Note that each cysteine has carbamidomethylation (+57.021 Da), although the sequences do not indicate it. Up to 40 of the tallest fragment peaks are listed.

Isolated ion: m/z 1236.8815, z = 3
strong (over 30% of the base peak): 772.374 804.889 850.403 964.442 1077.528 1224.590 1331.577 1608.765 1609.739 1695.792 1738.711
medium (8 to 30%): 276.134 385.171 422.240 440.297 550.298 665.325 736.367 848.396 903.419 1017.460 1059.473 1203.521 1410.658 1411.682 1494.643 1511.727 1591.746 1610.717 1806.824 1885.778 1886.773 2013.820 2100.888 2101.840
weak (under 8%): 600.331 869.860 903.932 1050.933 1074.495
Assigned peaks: 276.134 -> int(FQ) | 385.171 -> int(PTGE) | 422.240 -> y_3 | 440.297 -> b_4 | 550.298 -> y_4 | 600.331 -> b_5 | 665.325 -> y_5 | 736.367 -> y_6 | 772.374 -> b_7 | 804.889 -> y_14²⁺ | 848.396 -> y_15²⁺ | 850.403 -> y_7 | 869.860 -> b_15²⁺ | 903.419 -> b_8 | 964.442 -> y_8 | 1017.460 -> b_9 | 1050.933 -> b_18²⁺ | 1074.495 -> b_10 | 1077.528 -> y_9 | 1203.521 -> b_11 | 1224.590 -> y_10 | 1331.577 -> b_12 | 1410.658 -> y_12 | 1494.643 -> b_13 | 1511.727 -> y_13 | 1591.746 -> y_14-NH3 | 1608.765 -> y_14 | 1695.792 -> y_15 | 1738.711 -> b_15 | 1806.824 -> y_16-NH3 | 1885.778 -> b_16 | 1886.773 -> b_16 iso1 | 2013.820 -> b_17 | 2100.888 -> b_18
ID: LRGLCGDMNGEQYDEFQSPTGEFLNNADQFQK - 99%
Mods: only the fixed ones; Molecular formula: C158H234N44O56S2; Error: -0.8 ppm; Protein: Vitellogenin (NEMVEDRAFT_v1g205229, A7S177); Organism: Nematostella vectensis; Measured neutral mass: 3707.623 Da

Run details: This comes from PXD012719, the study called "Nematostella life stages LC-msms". Biological source: Nematostella vectensis. Proteins were subjected to digestion with trypsin. Peptides were fragmented with HCD and the spectra were recorded on Q Exactive.